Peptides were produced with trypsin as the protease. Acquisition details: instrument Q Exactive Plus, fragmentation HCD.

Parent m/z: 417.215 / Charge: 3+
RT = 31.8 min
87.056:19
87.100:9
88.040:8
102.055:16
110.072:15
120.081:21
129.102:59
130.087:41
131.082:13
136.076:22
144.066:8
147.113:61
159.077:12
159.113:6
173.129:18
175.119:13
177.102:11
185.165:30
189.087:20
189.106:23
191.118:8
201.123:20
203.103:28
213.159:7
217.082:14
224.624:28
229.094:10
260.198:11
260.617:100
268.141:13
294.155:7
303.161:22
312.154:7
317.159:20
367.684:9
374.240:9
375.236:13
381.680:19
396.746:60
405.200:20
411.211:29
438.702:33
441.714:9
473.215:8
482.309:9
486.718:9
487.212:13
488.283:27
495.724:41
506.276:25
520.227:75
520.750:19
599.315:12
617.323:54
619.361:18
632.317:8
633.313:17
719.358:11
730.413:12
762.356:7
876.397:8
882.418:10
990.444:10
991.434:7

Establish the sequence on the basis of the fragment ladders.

The precursor's neutral mass is 1248.623 Da, given m/z 417.215 and charge 3+.

Starting from water plus a proton (19.018), the y series reads from the C-terminus:
y1 147.113: +128.095 = K
y2 260.198: +113.085 = L/I
y3 374.240: +114.042 = N
y4 488.283: +114.043 = N
y5 617.323: +129.040 = E
y6 730.413: +113.090 = L/I
The gap from the last y ion to the whole peptide (MH+) is 519.22, which corresponds to an unread stretch

b series, N-terminal end first, starting from the mass of a proton (1.007):
b? 268.141: +267.134 = an unread stretch
b? 405.200: +137.059 = H
b? 520.227: +115.027 = D
b? 633.313: +113.086 = L/I
b? 762.356: +129.043 = E
b? 876.397: +114.041 = N
b? 990.444: +114.047 = N
From the last b ion to the whole peptide (MH+, less water): 241.18 = a gap, perhaps K + L/I

What the steps support is [267.134]HDLENNLK; they leave the rest open. Any L could be I.

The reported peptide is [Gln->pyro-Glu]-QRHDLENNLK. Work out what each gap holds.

267.134 = [Gln->pyro-Glu]-QR (calculated 267.133)
Total: 1248.621 Da calculated, 1248.623 Da from the precursor.

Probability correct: 99%
What each peak is:
87.06 → imm. N
88.04 → imm. D
102.06 → imm. E
110.07 → imm. H
129.10 → y1-H2O
130.09 → y1-NH3
147.11 → y1
203.10 → b3++
229.09 → internal NN
260.20 → y2
260.62 → b4++
268.14 → b2
317.16 → b5++
374.24 → y3
381.68 → b6++
405.20 → b3
411.21 → precursor-H2O+++
438.70 → b7++
486.72 → b8-H2O++
487.21 → b8-NH3++
488.28 → y4
495.72 → b8++
520.23 → b4
599.32 → y5-H2O
617.32 → y5
633.31 → b5
730.41 → y6
762.36 → b6
876.40 → b7
990.44 → b8